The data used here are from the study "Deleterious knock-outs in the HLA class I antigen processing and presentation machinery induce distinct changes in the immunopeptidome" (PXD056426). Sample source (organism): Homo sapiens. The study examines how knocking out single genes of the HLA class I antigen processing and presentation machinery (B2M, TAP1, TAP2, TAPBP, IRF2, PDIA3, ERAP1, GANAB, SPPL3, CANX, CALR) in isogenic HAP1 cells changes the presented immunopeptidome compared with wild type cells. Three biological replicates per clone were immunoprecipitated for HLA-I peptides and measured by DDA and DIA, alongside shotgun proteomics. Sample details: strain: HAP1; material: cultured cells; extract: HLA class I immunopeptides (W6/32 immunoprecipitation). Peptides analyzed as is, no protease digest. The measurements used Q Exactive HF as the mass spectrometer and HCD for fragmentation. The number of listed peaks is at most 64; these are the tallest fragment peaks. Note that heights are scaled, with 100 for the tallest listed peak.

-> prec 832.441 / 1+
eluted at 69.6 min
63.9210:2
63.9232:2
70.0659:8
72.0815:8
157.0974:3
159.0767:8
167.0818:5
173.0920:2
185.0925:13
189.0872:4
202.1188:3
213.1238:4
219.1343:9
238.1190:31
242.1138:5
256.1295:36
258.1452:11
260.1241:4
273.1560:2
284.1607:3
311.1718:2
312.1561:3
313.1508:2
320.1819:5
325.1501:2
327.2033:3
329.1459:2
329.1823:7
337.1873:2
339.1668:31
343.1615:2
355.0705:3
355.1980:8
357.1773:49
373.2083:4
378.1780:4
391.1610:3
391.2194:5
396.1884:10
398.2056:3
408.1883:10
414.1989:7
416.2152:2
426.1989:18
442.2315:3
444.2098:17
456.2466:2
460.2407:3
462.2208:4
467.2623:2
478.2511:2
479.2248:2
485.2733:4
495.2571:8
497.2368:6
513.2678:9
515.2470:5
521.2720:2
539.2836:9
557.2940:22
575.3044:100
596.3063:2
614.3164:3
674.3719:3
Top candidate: SAVPSATSL (99%)
Formula: C35H61N9O14; Backbone bonds with an ion: 6 of 8; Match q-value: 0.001; Species: Homo sapiens
Peaks accounted for:
  219.1343 y2
  320.1819 y3
  391.2194 y4
  478.2511 y5
  575.3044 y6
  674.3719 y7
  159.0767 b2
  258.1452 b3
  355.1980 b4
  442.2315 b5
  513.2678 b6
  614.3164 b7
  373.2083 y4-H2O
  460.2407 y5-H2O
  557.2940 y6-H2O
  337.1873 b4-H2O
  495.2571 b6-H2O
  596.3063 b7-H2O
  327.2033 a4
  485.2733 a6
  157.0974 int PS-CO
  167.0818 int PS-H2O
  173.0920 int AT
  185.0925 int PS
  189.0872 int TS
  238.1190 int PSA-H2O
  242.1138 int SAT-H2O
  256.1295 int PSA
  260.1241 int SAT
  284.1607 int VPS
  357.1773 int PSAT
  444.2098 int PSATS
  70.0659 immonium P
  72.0815 immonium V